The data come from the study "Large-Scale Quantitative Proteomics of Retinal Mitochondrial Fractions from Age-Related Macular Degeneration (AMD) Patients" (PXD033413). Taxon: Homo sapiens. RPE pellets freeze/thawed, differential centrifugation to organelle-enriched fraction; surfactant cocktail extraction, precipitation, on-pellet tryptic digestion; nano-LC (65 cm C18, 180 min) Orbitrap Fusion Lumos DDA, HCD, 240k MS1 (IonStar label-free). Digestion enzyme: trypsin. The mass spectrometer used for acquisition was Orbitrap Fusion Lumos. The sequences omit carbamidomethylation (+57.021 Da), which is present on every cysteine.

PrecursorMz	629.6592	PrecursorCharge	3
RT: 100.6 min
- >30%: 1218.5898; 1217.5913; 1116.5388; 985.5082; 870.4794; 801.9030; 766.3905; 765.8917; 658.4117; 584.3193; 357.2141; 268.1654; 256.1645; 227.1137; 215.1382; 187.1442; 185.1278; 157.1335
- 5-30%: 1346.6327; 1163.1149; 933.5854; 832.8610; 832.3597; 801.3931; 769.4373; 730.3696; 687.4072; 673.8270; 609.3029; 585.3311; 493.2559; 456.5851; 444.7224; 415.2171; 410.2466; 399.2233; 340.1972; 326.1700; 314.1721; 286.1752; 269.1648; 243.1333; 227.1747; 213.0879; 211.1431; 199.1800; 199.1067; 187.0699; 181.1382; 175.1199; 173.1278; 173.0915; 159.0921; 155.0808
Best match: ATLAALETMDTGKPFLHA
Conf.: high, 99%
Mods: none
Formula: C84H135N21O26S
Mass error: -2.7 ppm
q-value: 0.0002
Taxon: Homo sapiens
Measured neutral mass: 1885.956 Da
Specificity: one end was not made by the enzyme
Peak assignments: {"b3-H2O": 268.1654, "y2": 227.1137, "y5": 584.3193, "y8": 870.4794, "y9": 985.5082, "internal LA": 185.1278, "internal LA-CO": 157.1335, "y10": 1116.5388, "b4": 357.2141, "y11 13C": 1218.5898, "internal TL-CO": 187.1442, "internal LAA": 256.1645, "internal TL": 215.1382, "y11": 1217.5913, "y14^2 13C": 766.3905, "y14^2": 765.8917, "y7": 769.4373, "y13^2": 730.3696, "y11^2": 609.3029, "y12^2": 673.8270, "b3": 286.1752, "b2": 173.0915, "internal LE": 243.1333, "y15^2": 801.3931, "y12": 1346.6327, "b2-H2O": 155.0808, "y9^2": 493.2559, "y3": 340.1972, "internal ALET": 415.2171, "internal ALE": 314.1721, "b5-H2O": 410.2466}